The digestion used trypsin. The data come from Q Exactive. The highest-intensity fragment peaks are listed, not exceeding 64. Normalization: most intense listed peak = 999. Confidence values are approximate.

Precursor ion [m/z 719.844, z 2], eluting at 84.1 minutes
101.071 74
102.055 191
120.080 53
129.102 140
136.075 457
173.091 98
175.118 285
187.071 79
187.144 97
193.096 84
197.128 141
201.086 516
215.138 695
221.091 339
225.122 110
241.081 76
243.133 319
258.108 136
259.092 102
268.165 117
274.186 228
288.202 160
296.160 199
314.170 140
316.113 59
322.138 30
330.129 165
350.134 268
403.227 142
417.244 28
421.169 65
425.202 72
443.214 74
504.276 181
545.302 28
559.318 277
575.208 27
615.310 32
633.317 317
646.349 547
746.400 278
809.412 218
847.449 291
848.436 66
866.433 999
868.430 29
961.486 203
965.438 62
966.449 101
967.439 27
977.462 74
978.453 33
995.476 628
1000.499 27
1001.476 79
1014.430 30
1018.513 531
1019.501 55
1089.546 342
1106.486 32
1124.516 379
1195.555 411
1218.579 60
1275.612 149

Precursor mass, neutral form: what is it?
Taking the proton mass 1.00728 off the m/z and then multiplying by 2 gives 1437.673 Da.

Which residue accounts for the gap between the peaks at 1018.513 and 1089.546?
They sit 71.033 apart, and that matches alanine (A) (residue mass 71.037).

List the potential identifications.
YGEAGNTIESELR (confidence 99%)

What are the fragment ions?
imm. E = 102.055 | imm. Y = 136.075 | y1 = 175.118 | a2 = 193.096 | b2 = 221.091 | int GEA = 258.108 | y2 = 288.202 | a3 = 322.138 | b3 = 350.134 | y3 = 417.244 | b4 = 421.169 | y4 = 504.276 | b6-NH3 = 575.208 | y5-H2O = 615.310 | y5 = 633.317 | y6 = 746.400 | y7 = 847.449 | y8 = 961.486 | y9-H2O = 1000.499 | y9 = 1018.513 | y10 = 1089.546 | y12 = 1275.612

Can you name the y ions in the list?
y1, y2, y3, y4, y5, y6, y7, y8, y9, y10 and y12.